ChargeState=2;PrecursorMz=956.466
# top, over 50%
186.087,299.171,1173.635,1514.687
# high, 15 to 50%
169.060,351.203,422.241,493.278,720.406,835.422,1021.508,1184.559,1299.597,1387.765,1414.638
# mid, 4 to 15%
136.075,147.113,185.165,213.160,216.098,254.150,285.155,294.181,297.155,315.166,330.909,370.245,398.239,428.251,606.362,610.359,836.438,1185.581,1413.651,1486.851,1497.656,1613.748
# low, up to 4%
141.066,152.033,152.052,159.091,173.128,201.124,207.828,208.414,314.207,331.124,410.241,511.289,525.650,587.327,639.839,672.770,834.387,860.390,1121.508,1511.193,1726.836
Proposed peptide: GQLVTNDYWDNLAAGFK (secure, 99%)
PTMs: none
Molecular formula: C87H126N22O27
Calculated monoisotopic mass: 1910.9163 Da
Backbone bonds with an ion: 15 of 16
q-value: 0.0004
Neutral mass: 1910.917 Da
Peak assignments: 136.075 [Imm-Y] | 147.113 [y1] | 159.091 [Imm-W] | 169.060 [b2-NH3] | 173.128 [internal-VT-CO] | 185.165 [internal-LV-CO] | 186.087 [b2] | 201.124 [internal-VT] | 213.160 [internal-LV] | 216.098 [internal-TN] | 294.181 [y2] | 297.155 [internal-VTN-H2O] | 299.171 [b3] | 314.207 [internal-LVT] | 315.166 [internal-VTN] | 331.124 [internal-TND] | 351.203 [y3] | 370.245 [a4] | 398.239 [b4] | 422.241 [y4] | 428.251 [internal-LVTN] | 493.278 [y5] | 606.362 [y6] | 720.406 [y7] | 835.422 [y8] | 1021.508 [y9] | 1184.559 [y10] | 1299.597 [y11] | 1413.651 [y12] | 1497.656 [y13-NH3] | 1514.687 [y13] | 1613.748 [y14] | 1726.836 [y15]

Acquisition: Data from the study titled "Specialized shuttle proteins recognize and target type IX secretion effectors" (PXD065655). The sample originates from Flavobacterium johnsoniae. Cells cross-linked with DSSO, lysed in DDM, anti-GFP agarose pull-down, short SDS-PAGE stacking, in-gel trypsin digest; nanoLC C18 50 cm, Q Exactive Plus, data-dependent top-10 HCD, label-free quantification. The sample: strain: CJ1827 (streptomycin-resistant derivative of ATCC 17061); material: cell lysate; medium: Casitone Yeast Extract (CYE); extract: anti-GFP co-immunoprecipitation after DSSO cross-linking. Enzyme used for proteolysis: trypsin. Acquisition instrument: Q Exactive Plus. The peak lists were processed by MaxQuant, which moves fragments of known charge to their 1+ m/z.